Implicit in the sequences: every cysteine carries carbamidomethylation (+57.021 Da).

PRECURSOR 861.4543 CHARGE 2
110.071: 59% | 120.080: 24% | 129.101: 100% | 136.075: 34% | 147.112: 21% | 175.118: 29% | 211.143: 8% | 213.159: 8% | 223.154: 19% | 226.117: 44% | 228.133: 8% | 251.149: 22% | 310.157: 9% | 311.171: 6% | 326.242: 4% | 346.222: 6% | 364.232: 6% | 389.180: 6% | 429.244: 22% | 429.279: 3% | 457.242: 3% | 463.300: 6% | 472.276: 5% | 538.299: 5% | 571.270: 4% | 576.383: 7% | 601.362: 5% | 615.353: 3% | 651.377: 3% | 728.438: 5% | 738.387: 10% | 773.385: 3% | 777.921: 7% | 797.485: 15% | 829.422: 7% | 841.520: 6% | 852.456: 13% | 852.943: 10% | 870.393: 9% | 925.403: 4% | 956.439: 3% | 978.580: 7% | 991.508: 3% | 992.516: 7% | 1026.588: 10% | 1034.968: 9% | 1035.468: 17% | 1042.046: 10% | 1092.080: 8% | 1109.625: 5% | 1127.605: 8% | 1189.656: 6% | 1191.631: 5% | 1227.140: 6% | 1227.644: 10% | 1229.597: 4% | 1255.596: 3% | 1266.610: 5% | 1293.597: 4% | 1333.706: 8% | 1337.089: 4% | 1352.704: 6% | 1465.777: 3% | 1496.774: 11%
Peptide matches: {"QQINEMHLLIQQAR": 0.99}
Precursor error: -5.9 ppm
Matched intensity: 20%
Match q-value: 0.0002
Source protein: Exosome complex component 10 (EXOSC10, Q01780)
Residues whose order the peaks leave open: N4-E5, I10-A13
Ions assigned: 175.118 is y1 +R, 615.353 is y5, 728.438 is y6 +L, 841.520 is y7 +L, 978.580 is y8 +H, 1109.625 is y9 +M, 1352.704 is y11 +NE, 1465.777 is y12 +I, 852.456 is p-H2O^2+, 852.943 is p-NH3^2+, 110.071 is Imm-H

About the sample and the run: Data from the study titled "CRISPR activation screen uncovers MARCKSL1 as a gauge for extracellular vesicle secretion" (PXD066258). Sample species: Homo sapiens. TurboID streptavidin pull-down gel bands; reduction, alkylation, in-gel trypsin digestion. Proteolysis was carried out with trypsin. Ion dissociation was performed by HCD.